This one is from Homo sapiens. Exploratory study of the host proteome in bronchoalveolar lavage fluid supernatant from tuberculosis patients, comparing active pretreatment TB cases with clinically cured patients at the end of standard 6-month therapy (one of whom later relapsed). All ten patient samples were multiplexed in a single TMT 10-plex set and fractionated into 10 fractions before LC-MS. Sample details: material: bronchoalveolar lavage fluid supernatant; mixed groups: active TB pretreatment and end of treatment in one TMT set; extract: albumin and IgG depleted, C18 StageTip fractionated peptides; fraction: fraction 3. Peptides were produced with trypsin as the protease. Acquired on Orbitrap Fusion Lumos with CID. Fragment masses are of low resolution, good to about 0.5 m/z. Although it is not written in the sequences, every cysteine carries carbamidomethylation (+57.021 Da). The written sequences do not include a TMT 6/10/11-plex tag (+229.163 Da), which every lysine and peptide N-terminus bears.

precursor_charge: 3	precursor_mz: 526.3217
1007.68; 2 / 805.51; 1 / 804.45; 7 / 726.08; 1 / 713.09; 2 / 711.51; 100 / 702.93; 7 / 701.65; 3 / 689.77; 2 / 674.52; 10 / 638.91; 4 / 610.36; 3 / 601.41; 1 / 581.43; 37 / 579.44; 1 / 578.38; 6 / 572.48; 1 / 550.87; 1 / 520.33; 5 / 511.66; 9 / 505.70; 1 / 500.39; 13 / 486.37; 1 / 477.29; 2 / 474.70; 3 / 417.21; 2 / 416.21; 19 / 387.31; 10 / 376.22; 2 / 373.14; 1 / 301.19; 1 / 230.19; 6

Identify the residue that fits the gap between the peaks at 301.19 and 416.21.
The observed gap, 115.02, agrees with the residue mass of aspartate (D), 115.03.

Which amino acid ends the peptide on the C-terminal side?
Residue: lysine (K).

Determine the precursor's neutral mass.
Applying (m/z − 1.00728) × 3 yields 1575.943 Da.

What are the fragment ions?
578.38: y3+ +TTK
804.45: y5+ +PE
581.43: y6++ +K
638.91: y7++ +D
301.19: b1+ +A
416.21: b2+ +D
387.31: b3++ +K
500.39: b5++ +PE
520.33: parent-H2O+++
417.21: b2+ M+1
579.44: y3+ M+1
805.51: y5+ M+1

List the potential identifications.
ADKPETTK [very strong]

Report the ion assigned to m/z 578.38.
m/z 578.38, ion y3+, the last 3 residues (TTK), charge 1+.